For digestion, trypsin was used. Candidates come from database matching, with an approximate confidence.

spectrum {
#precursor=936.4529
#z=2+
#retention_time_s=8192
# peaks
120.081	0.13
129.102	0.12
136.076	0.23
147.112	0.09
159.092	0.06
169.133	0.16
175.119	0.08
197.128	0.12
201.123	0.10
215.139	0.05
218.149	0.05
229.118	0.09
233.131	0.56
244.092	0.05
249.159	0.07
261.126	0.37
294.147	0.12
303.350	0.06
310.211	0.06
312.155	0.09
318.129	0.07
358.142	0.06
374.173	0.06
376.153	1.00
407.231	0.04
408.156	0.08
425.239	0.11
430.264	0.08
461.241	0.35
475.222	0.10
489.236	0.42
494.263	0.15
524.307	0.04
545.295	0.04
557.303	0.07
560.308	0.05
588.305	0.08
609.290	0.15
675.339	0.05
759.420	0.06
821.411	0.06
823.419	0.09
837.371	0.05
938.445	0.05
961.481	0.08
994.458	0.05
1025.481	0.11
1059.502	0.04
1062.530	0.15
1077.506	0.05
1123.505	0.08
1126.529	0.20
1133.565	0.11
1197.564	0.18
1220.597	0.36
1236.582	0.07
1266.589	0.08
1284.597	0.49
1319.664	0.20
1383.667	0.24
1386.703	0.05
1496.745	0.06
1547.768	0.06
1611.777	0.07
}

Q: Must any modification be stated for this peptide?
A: Yes, the peptide is modified: oxidation on M1 and oxidation on M16.

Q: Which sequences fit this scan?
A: M[+15.9949]IDIVSATSDTIDSLM[+15.9949]K [99%]

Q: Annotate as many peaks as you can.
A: y1 147.11, y2 294.15, y3 407.23, y4 494.26, y5 609.29, y7 823.42, y8 938.45, y9 1025.48, y10 1126.53, y11 1197.56, y12 1284.60, y13 1383.67, y14 1496.75, y15 1611.78, b2 261.13, b3 376.15, b4 489.24, b5 588.31, b6 675.34, y1-H2O 129.10, y4-CH4SO 430.26, y5-CH4SO 545.30, y7-CH4SO 759.42, y9-CH4SO 961.48, y10-CH4SO 1062.53, y11-CH4SO 1133.57, y12-CH4SO 1220.60, y12-H2O 1266.59, y13-CH4SO 1319.66, y15-CH4SO 1547.77, b2-CH4SO 197.13, b3-CH4SO 312.16, b3-H2O 358.14, b4-CH4SO 425.24, b5-CH4SO 524.31, a2 233.13, a4 461.24, a5 560.31, SL internal 201.12, TI internal 215.14, ID internal 229.12

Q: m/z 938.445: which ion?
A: The annotation at m/z 938.445 is y8, which stands for the last 8 residues (DTIDSLMK), charge 1+.

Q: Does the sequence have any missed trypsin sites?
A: It has none.

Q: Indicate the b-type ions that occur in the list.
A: b2, b3, b4, b5 and b6.